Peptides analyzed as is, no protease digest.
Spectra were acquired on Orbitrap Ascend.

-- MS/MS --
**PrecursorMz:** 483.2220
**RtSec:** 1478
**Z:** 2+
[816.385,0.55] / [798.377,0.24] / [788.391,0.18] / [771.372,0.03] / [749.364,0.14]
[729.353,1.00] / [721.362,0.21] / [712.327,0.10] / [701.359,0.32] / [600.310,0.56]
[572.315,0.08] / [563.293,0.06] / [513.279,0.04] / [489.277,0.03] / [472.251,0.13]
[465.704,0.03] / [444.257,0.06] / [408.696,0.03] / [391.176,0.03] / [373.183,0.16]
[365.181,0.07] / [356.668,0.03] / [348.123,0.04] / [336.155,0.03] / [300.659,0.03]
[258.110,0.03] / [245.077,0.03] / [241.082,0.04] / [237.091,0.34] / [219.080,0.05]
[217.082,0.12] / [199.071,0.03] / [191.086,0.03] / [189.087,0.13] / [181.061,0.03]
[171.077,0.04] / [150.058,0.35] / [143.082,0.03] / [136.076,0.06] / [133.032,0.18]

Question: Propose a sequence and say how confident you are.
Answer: SERVQESM
Match confidence: 99%
Alternatives: n/a

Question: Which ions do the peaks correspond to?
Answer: y1 150.058; a2 189.087; b2-H2O 199.071; b2 217.082; y2-H2O 219.080; y2 237.091; int. QE 258.110; b5++ 300.659; y3-H2O 348.123; b6-NH3++ 356.668; b6++ 365.181; b3 373.183; b7++ 408.696; a4 444.257; b4 472.251; int. ERVQ 513.279; a5 572.315; b5 600.310; a6 701.359; b6-NH3 712.327; b6 729.353; y6 749.364; a7 788.391; b7-H2O 798.377; b7 816.385

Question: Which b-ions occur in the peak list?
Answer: b2, b3, b4, b5, b6 and b7.

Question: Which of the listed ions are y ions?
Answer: y1, y2 and y6.